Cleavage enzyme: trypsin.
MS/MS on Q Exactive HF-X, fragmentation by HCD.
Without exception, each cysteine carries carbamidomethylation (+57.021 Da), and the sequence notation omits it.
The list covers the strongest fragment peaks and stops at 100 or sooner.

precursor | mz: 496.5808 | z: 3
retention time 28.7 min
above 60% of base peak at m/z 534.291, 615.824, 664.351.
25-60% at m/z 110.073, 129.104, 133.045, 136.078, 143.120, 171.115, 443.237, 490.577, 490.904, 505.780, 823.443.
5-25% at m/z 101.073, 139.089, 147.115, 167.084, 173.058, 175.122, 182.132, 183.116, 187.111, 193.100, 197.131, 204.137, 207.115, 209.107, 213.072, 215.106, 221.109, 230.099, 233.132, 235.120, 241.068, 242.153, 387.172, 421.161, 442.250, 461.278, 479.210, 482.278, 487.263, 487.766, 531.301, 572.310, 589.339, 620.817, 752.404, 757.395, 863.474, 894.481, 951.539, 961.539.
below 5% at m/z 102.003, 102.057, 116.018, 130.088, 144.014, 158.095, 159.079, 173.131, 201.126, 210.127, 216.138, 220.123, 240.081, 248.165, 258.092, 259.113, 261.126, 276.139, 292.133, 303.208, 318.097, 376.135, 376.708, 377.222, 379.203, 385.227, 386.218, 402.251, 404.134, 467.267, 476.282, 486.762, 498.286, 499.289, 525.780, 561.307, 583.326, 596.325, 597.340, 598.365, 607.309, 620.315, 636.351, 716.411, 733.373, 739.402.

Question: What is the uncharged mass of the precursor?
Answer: Applying (m/z − 1.00728) × 3 yields 1486.721 Da.

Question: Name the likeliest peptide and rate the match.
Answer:
1) CPYGPRPEEQVR | firm

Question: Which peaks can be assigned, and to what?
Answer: imm(Q) at 101.07 | imm(E) at 102.06 | a_1 at 133.05 | imm(Y) at 136.08 | y_1-NH3 at 158.10 | y_1 at 175.12 | a_2 at 230.10 | int(PY-CO) at 233.13 | b_2-H2O at 240.08 | b_2 at 258.09 | int(PY) at 261.13 | y_6²⁺ at 379.20 | y_3-NH3 at 385.23 | y_3 at 402.25 | b_3 at 421.16 | y_11³⁺ at 443.24 | precursor-H2O³⁺ at 490.58 | precursor-NH3³⁺ at 490.90 | y_8²⁺ at 505.78 | y_9-NH3²⁺ at 525.78 | y_4 at 531.30 | y_9²⁺ at 534.29 | y_10-NH3²⁺ at 607.31 | y_10²⁺ at 615.82 | y_11²⁺ at 664.35 | y_6 at 757.40
Looks chimeric with: VAAYQSAVGK (2+, m/z 497.28): y_1 at 147.12 | b_2 at 171.12 | y_2 at 204.14 | b_3 at 242.15 | y_3 at 303.21 | y_5 at 461.28 | y_6 at 589.34 | b_6 at 620.32 | y_7 at 752.40 | y_8 at 823.44 | y_9 at 894.48